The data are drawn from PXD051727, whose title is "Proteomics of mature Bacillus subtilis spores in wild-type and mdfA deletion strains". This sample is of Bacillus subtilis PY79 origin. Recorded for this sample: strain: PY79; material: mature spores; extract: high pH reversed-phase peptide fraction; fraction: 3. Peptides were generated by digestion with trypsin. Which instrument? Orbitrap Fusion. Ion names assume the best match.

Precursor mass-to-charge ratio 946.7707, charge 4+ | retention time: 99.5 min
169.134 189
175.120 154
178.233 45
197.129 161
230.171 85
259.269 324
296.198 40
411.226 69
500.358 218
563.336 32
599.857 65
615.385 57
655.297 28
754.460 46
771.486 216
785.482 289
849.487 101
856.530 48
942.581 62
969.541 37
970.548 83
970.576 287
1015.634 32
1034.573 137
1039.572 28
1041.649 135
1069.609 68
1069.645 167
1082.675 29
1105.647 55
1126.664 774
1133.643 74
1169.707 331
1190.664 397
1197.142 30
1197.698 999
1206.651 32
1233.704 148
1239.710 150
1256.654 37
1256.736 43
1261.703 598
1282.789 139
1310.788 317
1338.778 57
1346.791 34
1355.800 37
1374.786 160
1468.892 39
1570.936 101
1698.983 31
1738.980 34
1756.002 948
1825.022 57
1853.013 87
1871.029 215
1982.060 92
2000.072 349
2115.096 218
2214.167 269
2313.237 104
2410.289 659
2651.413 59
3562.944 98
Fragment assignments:
y1 +R 175.120
y4 +LVL 500.358
y5 +D 615.385
y6 +R 771.486
y11 1256.736
y12 +V 1355.800
y13 +L 1468.892
y15 +ET 1698.983
y16 +G 1756.002
y17 +D 1871.029
y18 +E 2000.072
y19 +D 2115.096
y20 +V 2214.167
y21 +V 2313.237
y22 +P 2410.289
y25 +GAI 2651.413
b3 +(+229.16)-M(+15.99)K(+229.16)D 849.487
b5 +AN 1034.573
b6 +V 1133.643
b7 +G 1190.664
b8 +A 1261.703
b9 +I 1374.786
y6-NH3 754.460
y9-NH3 1069.609
y11-NH3 1239.710
y12-NH3 1338.778
y16-NH3 1738.980
y17-H2O 1853.013
y18-H2O 1982.060
y22-NH3++ 1197.142
b4-CH4SO 856.530
b5-CH4SO 970.576
b6-CH4SO 1069.645
b7-CH4SO 1126.664
b8-CH4SO 1197.698
b9-CH4SO 1310.788
a6 1105.647
a8 1233.704
a9 1346.791
int PV-CO 169.134
int PV 197.129
int PVV 296.198
int PVVD 411.226
int PVVDED 655.297
cleaved tag 230.171
Suggested sequence: (+229.16)-M(+15.99)K(+229.16)DANVGAIPVVDEDGETLVGIVTDRDLVLR, probability 99%
PTMs: a TMT 6/10/11-plex tag on the N-terminus, oxidation on M1 and a TMT 6/10/11-plex tag on K2
Bonds covered: 20 of 30
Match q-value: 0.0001
Protein match: Uncharacterized protein YlbB (ylbB, O34682)
Residues: 28-58
Species: Bacillus subtilis
Measured neutral mass: 3783.054 Da
Order not fixed by the main ion series: M1-D3, A4-N5, E17-T18, G21-D25, L28-L30